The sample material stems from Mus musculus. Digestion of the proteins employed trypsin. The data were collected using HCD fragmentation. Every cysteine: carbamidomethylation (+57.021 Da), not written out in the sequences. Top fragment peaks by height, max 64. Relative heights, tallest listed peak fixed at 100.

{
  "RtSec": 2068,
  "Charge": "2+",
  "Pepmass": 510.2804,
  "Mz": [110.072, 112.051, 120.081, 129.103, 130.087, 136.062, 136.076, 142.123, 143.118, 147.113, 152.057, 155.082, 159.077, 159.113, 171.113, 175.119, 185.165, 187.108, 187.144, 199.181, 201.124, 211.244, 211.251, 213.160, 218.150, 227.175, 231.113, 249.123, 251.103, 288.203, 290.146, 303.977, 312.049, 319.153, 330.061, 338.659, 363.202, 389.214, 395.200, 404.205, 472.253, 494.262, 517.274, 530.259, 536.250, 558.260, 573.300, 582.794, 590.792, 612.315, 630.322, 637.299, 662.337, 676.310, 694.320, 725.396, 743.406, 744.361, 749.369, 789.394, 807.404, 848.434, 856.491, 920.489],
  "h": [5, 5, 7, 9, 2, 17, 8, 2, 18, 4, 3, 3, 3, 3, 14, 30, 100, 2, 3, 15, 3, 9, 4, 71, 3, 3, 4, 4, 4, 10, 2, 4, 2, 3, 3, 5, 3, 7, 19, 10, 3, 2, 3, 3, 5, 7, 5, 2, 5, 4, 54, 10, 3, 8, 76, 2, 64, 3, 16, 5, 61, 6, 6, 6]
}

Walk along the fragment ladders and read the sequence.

Neutral mass 1018.546 Da (precursor m/z 510.2804, 2+).

Reading from the C-terminal end, the y series starts at water plus a proton (19.018):
y1 175.119: +156.101 = R
y2 290.146: +115.027 = D
y3 389.214: +99.068 = V
y4 536.250: +147.036 = M(+15.99)
y5 637.299: +101.049 = T
y6 694.320: +57.021 = G
y7 807.404: +113.084 = L/I
y8 920.489: +113.085 = L/I
Step from the last y ion to MH+: 99.06 = V

The assignment is VLIGTM[Oxidation]VDR, and calculation gives its mass as 1018.548 Da. The mass differences alone cannot distinguish L from I.

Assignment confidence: confident
Matched peaks: 143.118 [internal IG-CO], 159.077 [internal GT], 171.113 [internal IG], 175.119 [y1+], 185.165 [a2+], 199.181 [internal LI-CO], 213.160 [b2+], 227.175 [internal LI], 290.146 [y2+], 319.153 [y5++], 338.659 [y6-H2O++], 389.214 [y3+], 395.200 [y7-H2O++], 404.205 [y7++], 472.253 [y4-CH4SO+], 536.250 [y4+], 573.300 [y5-CH4SO+], 630.322 [y6-CH4SO+], 637.299 [y5+], 676.310 [y6-H2O+], 694.320 [y6+], 743.406 [y7-CH4SO+], 789.394 [y7-H2O+], 807.404 [y7+], 856.491 [y8-CH4SO+], 920.489 [y8+]